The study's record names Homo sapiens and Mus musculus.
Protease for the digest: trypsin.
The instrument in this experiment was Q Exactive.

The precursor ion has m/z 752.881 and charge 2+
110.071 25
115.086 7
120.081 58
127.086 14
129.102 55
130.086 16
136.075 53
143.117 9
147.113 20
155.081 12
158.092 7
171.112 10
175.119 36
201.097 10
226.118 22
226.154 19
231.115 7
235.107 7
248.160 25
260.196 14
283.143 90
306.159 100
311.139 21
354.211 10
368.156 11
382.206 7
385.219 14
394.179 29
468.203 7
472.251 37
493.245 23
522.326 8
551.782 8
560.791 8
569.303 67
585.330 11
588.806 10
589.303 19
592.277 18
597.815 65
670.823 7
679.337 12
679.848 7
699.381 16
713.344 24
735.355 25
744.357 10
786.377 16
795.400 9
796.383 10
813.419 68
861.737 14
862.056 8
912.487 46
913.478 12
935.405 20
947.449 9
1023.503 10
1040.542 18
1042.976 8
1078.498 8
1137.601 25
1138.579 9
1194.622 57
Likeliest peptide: FYGPQVNNISHTK (confidence 99%)
Chemical formula: C68H101N19O20 | Calculated monoisotopic mass: 1503.7470 Da | Matched intensity: 62% | Backbone bonds with an ion: 11 of 12 | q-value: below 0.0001 | Protein: Actin nucleation-promoting factor WASL (WASL, O00401) | Protein positions: 174-186 | Organism: Homo sapiens | Observed mass: 1503.747 Da | Order not fixed by the main ion series: F1-Y2
Fragment matches: immonium H = 110.071 | immonium F = 120.081 | GP-28 internal = 127.086 | y_1-18 = 129.102 | y_1-17 = 130.086 | immonium Y = 136.075 | y_1 = 147.113 | GP internal = 155.081 | PQ internal = 226.118 | y_2 = 248.160 | a_2 = 283.143 | b_2 = 311.139 | b_3 = 368.156 | GPQV internal = 382.206 | y_3 = 385.219 | y_4 = 472.251 | y_10-17^2 = 560.791 | y_10^2 = 569.303 | y_5 = 585.330 | y_11-18^2 = 588.806 | y_11-17^2 = 589.303 | y_11^2 = 597.815 | b_12-18^2 = 670.823 | y_6 = 699.381 | y_7 = 813.419 | y_8 = 912.487 | y_9 = 1040.542 | y_10 = 1137.601 | y_11 = 1194.622